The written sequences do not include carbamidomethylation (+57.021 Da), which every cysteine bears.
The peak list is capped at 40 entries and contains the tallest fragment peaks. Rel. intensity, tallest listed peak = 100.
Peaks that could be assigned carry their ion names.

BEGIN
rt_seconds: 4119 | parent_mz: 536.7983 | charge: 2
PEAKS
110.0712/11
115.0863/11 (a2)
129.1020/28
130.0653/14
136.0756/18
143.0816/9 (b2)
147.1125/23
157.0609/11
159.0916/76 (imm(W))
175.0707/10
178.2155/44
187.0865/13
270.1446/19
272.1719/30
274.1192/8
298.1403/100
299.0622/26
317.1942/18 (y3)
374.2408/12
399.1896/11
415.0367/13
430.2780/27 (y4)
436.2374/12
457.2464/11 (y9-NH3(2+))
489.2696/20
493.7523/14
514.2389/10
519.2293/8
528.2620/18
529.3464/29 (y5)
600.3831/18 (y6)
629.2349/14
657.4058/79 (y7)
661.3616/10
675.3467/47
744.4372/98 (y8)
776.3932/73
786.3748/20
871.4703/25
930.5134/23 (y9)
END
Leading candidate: AAWSGAVLAGR[Methyl]
Chance of being right: 0.85
Alternative assignments: something unlisted, 0.15
Modifications: methylation on R11
Elemental formula: C48H77N15O13
Error: -0.4 ppm
Bond coverage: 7 of 10
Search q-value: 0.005
Measured neutral mass: 1071.582 Da

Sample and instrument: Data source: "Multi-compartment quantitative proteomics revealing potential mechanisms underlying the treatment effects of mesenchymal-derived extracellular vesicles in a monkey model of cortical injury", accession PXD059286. This sample is of Macaca mulatta origin. Recorded for this sample: material: depleted plasma; health: cortical injury of primary motor cortex; time: 14 days after injury (before second infusion). The protein sample was treated with trypsin for digestion. MS/MS on Orbitrap Fusion Lumos, fragmentation by HCD.